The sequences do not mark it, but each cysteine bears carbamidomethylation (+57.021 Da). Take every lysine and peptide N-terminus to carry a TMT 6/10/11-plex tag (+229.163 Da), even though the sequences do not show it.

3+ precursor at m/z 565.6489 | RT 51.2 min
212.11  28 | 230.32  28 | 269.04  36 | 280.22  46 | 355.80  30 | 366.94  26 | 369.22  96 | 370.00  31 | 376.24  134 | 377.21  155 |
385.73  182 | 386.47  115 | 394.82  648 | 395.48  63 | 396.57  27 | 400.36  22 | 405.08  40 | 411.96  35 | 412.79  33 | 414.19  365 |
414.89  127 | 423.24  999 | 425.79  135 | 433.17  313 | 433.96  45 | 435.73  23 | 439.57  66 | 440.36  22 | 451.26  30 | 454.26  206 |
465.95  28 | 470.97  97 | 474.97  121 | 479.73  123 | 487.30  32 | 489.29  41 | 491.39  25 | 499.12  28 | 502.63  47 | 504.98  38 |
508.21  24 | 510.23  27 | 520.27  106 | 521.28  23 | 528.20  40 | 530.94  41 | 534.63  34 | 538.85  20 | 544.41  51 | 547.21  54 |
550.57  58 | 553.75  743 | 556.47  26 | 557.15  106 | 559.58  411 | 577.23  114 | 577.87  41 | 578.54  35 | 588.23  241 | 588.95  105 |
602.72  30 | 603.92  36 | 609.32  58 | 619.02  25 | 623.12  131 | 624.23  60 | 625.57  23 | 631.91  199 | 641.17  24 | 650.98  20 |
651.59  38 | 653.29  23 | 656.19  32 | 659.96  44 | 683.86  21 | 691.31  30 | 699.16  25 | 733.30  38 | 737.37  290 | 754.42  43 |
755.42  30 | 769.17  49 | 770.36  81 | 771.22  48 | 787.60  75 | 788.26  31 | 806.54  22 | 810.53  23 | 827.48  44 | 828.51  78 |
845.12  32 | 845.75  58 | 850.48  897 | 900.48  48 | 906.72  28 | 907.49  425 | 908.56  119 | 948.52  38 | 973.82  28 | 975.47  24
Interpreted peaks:
b4^2+: 369.22
y1: 376.24
b1: 377.21
y6-H2O^2+: 385.73
y6^2+: 394.82
y7-H2O^2+: 414.19
y7^2+: 423.24
b5^2+: 425.79
y2: 433.17
b6^2+: 454.26
y8-H2O^2+: 470.97
y8^2+: 479.73
y3: 520.27
y3 isotope: 521.28
y4: 577.23
b9^2+: 588.23
b10^2+: 631.91
y5: 691.31
b4: 737.37
y6-H2O: 770.36
y6-H2O isotope: 771.22
b5: 850.48
b6: 907.49
b6 isotope: 908.56
Possible peptides: {"FSCIIGPNGSGK": "99%"}
Mods: only the fixed ones
Molecular formula: C69[13C]8H125N17[15N]2O21S
Monoisotopic mass: 1693.9227 Da
Share of listed intensity explained: 58%
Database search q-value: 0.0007
Order taken from the database: S2-I4

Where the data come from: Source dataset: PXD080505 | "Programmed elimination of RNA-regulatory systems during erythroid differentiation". Species listed for the study: Homo sapiens and Mus musculus. Proteolytic enzyme: trypsin. Precursors were fragmented using CID. The fragment scans are low resolution (about ±0.5 m/z).